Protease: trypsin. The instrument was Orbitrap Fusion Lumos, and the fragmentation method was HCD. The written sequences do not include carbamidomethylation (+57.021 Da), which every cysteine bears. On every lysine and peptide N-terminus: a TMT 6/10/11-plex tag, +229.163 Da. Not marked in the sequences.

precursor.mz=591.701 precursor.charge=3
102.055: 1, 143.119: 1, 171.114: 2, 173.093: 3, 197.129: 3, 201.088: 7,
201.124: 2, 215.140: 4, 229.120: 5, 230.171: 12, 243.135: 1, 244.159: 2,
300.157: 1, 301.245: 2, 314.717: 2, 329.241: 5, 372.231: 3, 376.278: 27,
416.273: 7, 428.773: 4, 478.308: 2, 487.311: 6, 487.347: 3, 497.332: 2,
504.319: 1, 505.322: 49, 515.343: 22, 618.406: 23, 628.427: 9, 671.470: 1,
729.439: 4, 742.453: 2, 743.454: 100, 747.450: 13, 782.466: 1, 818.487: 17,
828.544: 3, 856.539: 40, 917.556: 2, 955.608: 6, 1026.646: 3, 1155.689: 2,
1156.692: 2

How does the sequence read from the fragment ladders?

The 3+ precursor ion, m/z 591.701, has neutral mass 1772.081 Da.

y ions read from the C-terminal end; the starting point is water plus a proton (19.018):
y1 376.278: +357.260 = K(+229.16)
y2 505.322: +129.044 = E
y3 618.406: +113.084 = L/I
y4 747.450: +129.044 = E
y5 818.487: +71.037 = A
y6 917.556: +99.069 = V
From the last y ion up to MH+: 855.53 = a stretch of undetermined residues

b ladder (N-terminus first), start = proton (1.007):
b1 329.241: +328.234 = V with the terminal +229.16
b2 416.273: +87.032 = S
b3 515.343: +99.070 = V
b4 628.427: +113.084 = L/I
b5 743.454: +115.027 = D
b6 856.539: +113.085 = L/I
b7 955.608: +99.069 = V
b8 1026.646: +71.038 = A
b9 1155.689: +129.043 = E
Subtract the last b ion from the whole peptide (MH+, less water): 599.39 = a stretch of undetermined residues

VSVIDLVAEIEK is the matched peptide, and its calculated mass is 1772.070 Da. The steps do not tell L from I, so the letters chosen there are not shown by the ladders.

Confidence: near certain, 99%
Matched peaks:
ion	m/z
imm(E)	102.055
internal VA-CO	143.119
internal VA	171.114
internal AE-CO	173.093
internal AE	201.088
internal ID-CO	201.124
internal EI-CO	215.140
internal ID	229.120
intact tag	230.171
internal EI	243.135
y2-H2O++	244.159
internal VAE	300.157
a1+	301.245
b1+	329.241
y1+	376.278
b2+	416.273
y2-H2O+	487.311
a3+	487.347
b3-H2O+	497.332
y2+	505.322
b3+	515.343
y3+	618.406
b4+	628.427
y4-H2O+	729.439
b5+	743.454
y4+	747.450
y5+	818.487
a6+	828.544
b6+	856.539
y6+	917.556
b7+	955.608
b8+	1026.646
b9+	1155.689
b9+ M+1	1156.692